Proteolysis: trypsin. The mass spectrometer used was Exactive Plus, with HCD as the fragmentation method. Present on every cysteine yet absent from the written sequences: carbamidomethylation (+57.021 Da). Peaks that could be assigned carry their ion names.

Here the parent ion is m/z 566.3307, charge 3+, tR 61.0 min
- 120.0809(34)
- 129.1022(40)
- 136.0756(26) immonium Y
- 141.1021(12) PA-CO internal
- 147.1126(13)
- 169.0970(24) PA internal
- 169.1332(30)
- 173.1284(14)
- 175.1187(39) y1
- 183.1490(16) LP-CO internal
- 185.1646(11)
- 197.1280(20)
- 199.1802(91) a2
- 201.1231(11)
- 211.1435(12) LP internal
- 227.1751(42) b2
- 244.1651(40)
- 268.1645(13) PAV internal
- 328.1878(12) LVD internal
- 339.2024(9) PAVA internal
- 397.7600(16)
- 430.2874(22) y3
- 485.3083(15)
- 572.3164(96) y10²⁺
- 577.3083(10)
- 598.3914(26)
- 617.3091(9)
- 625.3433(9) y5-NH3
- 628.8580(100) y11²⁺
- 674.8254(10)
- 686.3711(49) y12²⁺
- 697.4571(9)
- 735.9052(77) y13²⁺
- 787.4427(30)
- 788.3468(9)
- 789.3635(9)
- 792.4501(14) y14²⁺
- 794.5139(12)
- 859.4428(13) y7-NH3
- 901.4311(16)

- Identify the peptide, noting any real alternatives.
  LLVDLPAVAYPDRVR [0.99]

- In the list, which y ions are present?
  y1, y3, y10, y11, y12, y13 and y14.

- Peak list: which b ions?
  b2.